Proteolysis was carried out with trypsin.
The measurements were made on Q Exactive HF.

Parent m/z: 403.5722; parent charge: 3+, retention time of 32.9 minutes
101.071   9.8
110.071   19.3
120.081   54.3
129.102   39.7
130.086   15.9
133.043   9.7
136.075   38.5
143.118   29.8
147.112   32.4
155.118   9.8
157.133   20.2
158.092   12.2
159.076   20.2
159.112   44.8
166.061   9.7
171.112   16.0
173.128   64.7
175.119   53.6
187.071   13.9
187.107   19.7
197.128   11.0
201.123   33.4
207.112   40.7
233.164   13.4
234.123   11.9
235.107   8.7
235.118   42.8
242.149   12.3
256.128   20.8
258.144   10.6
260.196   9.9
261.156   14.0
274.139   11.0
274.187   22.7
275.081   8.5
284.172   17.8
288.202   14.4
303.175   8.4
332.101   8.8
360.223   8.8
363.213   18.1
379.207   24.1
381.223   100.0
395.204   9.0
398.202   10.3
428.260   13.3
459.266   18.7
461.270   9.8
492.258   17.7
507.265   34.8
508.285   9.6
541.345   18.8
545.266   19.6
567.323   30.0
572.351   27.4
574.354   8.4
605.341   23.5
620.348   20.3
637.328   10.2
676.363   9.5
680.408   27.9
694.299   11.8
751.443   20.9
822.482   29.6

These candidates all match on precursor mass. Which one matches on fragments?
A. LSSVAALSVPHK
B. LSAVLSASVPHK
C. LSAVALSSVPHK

The answer is A, LSSVAALSVPHK. How many b and y ions match? 8 for A, 5 for B and 5 for C.

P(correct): 99%
Fragment annotation: 147.11 y1 | 284.17 y2 | 381.22 y3 | 567.32 y5 | 680.41 y6 | 751.44 y7 | 822.48 y8 | 201.12 b2 | 129.10 y1-H2O | 130.09 y1-NH3 | 363.21 y3-H2O | 173.13 a2 | 242.15 internal VAA | 256.13 internal SSV-H2O | 258.14 internal SVA | 274.14 internal SSV | 110.07 immonium H